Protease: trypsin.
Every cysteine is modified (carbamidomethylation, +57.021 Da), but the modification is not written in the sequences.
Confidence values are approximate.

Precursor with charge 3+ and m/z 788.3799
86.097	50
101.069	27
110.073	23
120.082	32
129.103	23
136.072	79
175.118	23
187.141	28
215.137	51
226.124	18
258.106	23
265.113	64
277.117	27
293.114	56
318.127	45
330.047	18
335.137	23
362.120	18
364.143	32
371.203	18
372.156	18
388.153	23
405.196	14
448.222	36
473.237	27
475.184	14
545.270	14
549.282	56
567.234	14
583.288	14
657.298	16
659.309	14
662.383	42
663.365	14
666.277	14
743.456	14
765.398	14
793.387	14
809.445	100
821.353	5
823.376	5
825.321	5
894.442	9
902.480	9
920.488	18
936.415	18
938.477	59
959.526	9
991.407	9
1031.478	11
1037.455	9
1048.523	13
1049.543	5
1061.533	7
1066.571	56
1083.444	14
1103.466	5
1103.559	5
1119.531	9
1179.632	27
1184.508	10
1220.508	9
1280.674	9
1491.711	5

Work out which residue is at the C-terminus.
R, arginine.

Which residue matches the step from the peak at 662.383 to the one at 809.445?
With a residue mass of 147.068, phenylalanine (F) matches the gap of 147.062.

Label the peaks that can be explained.
86.097: imm L/I
101.069: imm Q
120.082: imm F
136.072: a1
175.118: y1
187.141: internal TL-CO
215.137: internal TL
258.106: internal QE
265.113: a2
277.117: internal EF
293.114: b2
318.127: y2-NH3
335.137: y2
364.143: b3
448.222: y3
545.270: b5-H2O
549.282: y4
662.383: y5
809.445: y6
920.488: y7-H2O
936.415: b8
938.477: y7
1048.523: y8-H2O
1049.543: y8-NH3
1066.571: y8
1083.444: b9
1179.632: y9
1184.508: b10
1280.674: y10

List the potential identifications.
* YEAAKDEEFTLQEFLTICR: very high